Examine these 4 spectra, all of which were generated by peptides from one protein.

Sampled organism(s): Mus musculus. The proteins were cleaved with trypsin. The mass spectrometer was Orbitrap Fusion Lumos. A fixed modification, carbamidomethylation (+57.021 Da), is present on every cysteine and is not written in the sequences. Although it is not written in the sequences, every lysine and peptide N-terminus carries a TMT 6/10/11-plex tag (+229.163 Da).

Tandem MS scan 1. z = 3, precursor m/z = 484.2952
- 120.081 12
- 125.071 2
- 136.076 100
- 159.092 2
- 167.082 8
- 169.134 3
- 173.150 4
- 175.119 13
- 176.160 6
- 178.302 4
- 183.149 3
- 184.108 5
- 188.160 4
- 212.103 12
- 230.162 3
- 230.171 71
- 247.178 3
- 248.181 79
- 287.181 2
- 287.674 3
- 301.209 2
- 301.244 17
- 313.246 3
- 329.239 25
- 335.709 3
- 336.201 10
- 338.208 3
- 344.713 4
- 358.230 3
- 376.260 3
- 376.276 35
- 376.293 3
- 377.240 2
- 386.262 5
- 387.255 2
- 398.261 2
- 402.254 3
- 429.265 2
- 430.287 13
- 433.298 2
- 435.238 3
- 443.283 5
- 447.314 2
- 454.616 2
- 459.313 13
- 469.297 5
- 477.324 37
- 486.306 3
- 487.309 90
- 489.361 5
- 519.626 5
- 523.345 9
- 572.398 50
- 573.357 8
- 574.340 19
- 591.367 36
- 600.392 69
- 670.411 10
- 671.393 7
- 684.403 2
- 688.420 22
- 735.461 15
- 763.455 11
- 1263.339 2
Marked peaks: 376.276 (y1+ +K), 477.324 (y2+ +T), 591.367 (y3+ +N), 688.420 (y4+ +P), 344.713 (y4++), 329.239 (b1+ +V), 430.287 (b2+ +T), 487.309 (b3+ +G), 600.392 (b4+ +L), 763.455 (b5+ +Y), 230.162 (y2-H2O++), 573.357 (y3-H2O+), 574.340 (y3-NH3+), 287.181 (y3-H2O++), 287.674 (y3-NH3++), 670.411 (y4-H2O+), 671.393 (y4-NH3+), 335.709 (y4-H2O++), 336.201 (y4-NH3++), 469.297 (b3-H2O+), 301.244 (a1+), 459.313 (a3+), 572.398 (a4+), 735.461 (a5+), 184.108 (int(PN-CO)), 212.103 (int(PN)), 136.076 (Imm-Y), 230.171 (whole tag)
Candidates, best first:
- VTGLYPNTK | 0.99

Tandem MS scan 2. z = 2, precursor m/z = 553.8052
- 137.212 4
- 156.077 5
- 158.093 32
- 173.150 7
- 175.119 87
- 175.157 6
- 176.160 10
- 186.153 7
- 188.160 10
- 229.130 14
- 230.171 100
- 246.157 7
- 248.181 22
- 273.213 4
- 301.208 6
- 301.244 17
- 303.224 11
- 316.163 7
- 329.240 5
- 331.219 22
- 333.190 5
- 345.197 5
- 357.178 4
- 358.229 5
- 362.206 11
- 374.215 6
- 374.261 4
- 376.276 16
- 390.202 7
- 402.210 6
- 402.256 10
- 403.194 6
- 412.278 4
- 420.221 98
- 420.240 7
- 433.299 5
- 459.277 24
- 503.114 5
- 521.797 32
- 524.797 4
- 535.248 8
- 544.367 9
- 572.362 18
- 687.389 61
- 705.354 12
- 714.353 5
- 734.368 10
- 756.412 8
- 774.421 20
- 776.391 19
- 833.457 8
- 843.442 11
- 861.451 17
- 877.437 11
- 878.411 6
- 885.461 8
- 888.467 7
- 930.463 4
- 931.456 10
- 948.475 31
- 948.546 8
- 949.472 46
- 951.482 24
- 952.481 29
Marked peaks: 175.119 (y1+ +R), 246.157 (y2+ +A), 333.190 (y3+ +S), 420.221 (y4+ +S), 535.248 (y5+ +D), 705.354 (y7+ +GL), 776.391 (y8+ +A), 331.219 (b1+ +T), 402.256 (b2+ +A), 459.277 (b3+ +G), 572.362 (b4+ +L), 687.389 (b5+ +D), 774.421 (b6+ +S), 861.451 (b7+ +S), 158.093 (y1-NH3+), 229.130 (y2-NH3+), 316.163 (y3-NH3+), 402.210 (y4-H2O+), 403.194 (y4-NH3+), 756.412 (b6-H2O+), 843.442 (b7-H2O+), 303.224 (a1+), 374.261 (a2+), 544.367 (a4+), 833.457 (a7+), 357.178 (int(AGLD)), 230.171 (whole tag)
Candidates, best first:
- TAGLDSSAR | 0.99

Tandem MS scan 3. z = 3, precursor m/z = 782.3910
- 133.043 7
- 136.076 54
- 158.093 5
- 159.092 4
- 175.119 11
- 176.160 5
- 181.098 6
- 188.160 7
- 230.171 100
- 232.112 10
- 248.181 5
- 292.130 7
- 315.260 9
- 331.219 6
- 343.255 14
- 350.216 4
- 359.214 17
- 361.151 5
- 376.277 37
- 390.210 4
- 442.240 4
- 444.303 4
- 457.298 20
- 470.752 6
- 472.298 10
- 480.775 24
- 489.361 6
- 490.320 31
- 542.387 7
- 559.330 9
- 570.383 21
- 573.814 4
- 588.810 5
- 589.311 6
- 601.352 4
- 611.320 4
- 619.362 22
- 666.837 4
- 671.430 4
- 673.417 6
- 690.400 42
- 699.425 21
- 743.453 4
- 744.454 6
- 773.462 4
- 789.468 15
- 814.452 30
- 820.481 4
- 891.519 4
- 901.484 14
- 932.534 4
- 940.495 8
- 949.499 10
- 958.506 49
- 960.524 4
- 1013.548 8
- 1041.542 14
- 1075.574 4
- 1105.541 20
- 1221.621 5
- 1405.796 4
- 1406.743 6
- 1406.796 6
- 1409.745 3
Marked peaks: 376.277 (y1+ +K), 490.320 (y2+ +N), 619.362 (y3+ +E), 690.400 (y4+ +A), 789.468 (y5+ +V), 949.499 (y6+ +C), 343.255 (b1+ +L), 457.298 (b2+ +N), 570.383 (b3+ +L), 699.425 (b4+ +E), 814.452 (b5+ +D), 901.484 (b6+ +S), 958.506 (b7+ +G), 1105.541 (b8+ +M[Oxidation]), 601.352 (y3-H2O+), 940.495 (b7-H2O+), 1041.542 (b8-CH4SO+), 315.260 (a1+), 542.387 (a3+), 671.430 (a4+), 292.130 (int(YQ)), 133.043 (Imm-C(cam)), 136.076 (Imm-Y), 230.171 (whole tag)
Candidates, best first:
- LNLEDSGM[Oxidation]YQCVAENK | 0.99

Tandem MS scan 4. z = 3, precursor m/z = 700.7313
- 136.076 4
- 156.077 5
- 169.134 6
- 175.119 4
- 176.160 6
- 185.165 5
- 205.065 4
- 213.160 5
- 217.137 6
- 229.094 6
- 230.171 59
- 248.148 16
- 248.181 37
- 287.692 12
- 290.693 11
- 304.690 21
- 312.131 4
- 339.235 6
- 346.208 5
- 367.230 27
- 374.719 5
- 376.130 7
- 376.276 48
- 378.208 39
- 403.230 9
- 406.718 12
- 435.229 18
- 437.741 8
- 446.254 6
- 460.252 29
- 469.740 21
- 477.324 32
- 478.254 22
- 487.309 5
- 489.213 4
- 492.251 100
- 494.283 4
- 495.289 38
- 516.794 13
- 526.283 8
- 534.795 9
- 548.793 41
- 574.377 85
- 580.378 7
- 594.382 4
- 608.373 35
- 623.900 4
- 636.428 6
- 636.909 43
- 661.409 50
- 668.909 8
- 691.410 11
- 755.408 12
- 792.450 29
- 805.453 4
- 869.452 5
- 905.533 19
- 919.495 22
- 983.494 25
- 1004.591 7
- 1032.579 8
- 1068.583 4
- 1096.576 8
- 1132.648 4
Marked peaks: 376.276 (y1+ +K), 477.324 (y2+ +T), 574.377 (y3+ +P), 287.692 (y3++), 661.409 (y4+ +S), 792.450 (y5+ +M), 905.533 (y6+ +I), 367.230 (b1+ +H), 495.289 (b2+ +Q), 248.148 (b2++), 608.373 (b3+ +L), 304.690 (b3++), 755.408 (b4+ +M[Oxidation]), 378.208 (b4++), 406.718 (b5++ +G), 869.452 (b6+ +G), 435.229 (b6++), 983.494 (b7+ +N), 492.251 (b7++), 1096.576 (b8+ +L), 548.793 (b8++), 691.410 (b4-CH4SO+), 805.453 (b6-CH4SO+), 919.495 (b7-CH4SO+), 1032.579 (b8-CH4SO+), 339.235 (a1+), 580.378 (a3+), 1068.583 (a8+), 185.165 (int(LV-CO)), 205.065 (int(M[Oxidation]G)), 213.160 (int(LV)), 229.094 (int(GGN)), 376.130 (int(M[Oxidation]GGN)), 230.171 (whole tag)
Candidates, best first:
- HQLM[Oxidation]GGNLVIMSPTK | 0.99

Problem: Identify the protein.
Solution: Contactin-2 (Cntn2, Q61330).

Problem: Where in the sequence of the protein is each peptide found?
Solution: HQLMGGNLVIMSPTK (90-104), LNLEDSGMYQCVAENK (387-402), TAGLDSSAR (868-876), VTGLYPNTK (877-885).

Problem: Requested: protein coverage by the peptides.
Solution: Covered: 49 of 1040 residues = 5%.